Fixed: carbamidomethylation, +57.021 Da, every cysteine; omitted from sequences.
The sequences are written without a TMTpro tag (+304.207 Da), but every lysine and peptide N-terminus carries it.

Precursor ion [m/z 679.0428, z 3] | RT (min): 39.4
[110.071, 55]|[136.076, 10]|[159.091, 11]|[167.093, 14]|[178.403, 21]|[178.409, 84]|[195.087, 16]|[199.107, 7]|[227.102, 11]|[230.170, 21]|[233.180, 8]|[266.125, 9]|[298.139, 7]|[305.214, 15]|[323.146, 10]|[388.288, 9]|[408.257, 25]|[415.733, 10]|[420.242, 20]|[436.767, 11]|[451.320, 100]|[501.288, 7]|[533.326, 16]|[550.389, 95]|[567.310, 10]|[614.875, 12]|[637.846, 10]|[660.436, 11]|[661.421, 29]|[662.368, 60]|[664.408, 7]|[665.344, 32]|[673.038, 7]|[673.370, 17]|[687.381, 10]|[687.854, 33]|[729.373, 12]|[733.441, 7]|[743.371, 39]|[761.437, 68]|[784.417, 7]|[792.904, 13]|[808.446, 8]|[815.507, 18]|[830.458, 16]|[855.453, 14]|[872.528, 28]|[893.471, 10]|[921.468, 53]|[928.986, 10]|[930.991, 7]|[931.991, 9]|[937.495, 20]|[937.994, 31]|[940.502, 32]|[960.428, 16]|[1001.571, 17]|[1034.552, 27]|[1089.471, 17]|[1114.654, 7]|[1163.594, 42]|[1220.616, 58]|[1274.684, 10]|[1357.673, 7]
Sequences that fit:
1. DLEVCLEGHQVK (0.99)
Formula: C76[13C]14H149N19[15N]4O27S
Precursor error: +0.0 ppm
Share of listed intensity explained: 66%
Species: Homo sapiens
Labelled peaks: 451.320 -> y(1), 550.389 -> y(2), 761.437 -> b(4), 662.368 -> b(3), 1220.616 -> b(8), 110.071 -> imm. H, 921.468 -> b(5), 1163.594 -> b(7), 743.371 -> b(10) 2+, 661.421 -> y(3)-NH3, 872.528 -> y(5), 1034.552 -> b(6), 408.257 -> y(4) 2+, 420.242 -> b(1), 815.507 -> y(4), 1001.571 -> y(6), 673.370 -> parent-NH3 3+, 533.326 -> b(2), 195.087 -> GH internal, 305.214 -> tag ion, 167.093 -> GH-CO internal, 792.904 -> b(11) 2+, 660.436 -> y(3)-H2O, 436.767 -> y(5) 2+, 323.146 -> GHQ internal, 687.381 -> y(9) 2+, 1274.684 -> y(8), 893.471 -> a(5), 637.846 -> y(8) 2+, 266.125 -> HQ internal, 808.446 -> y(11) 2+, 1357.673 -> b(9), 1114.654 -> y(7), 501.288 -> y(6) 2+, 733.441 -> a(4), 673.038 -> parent-H2O 3+

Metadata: Sampled organism(s): Homo sapiens. The digest was prepared with trypsin. For these measurements the instrument was Orbitrap Fusion Lumos and fragmentation was done by HCD.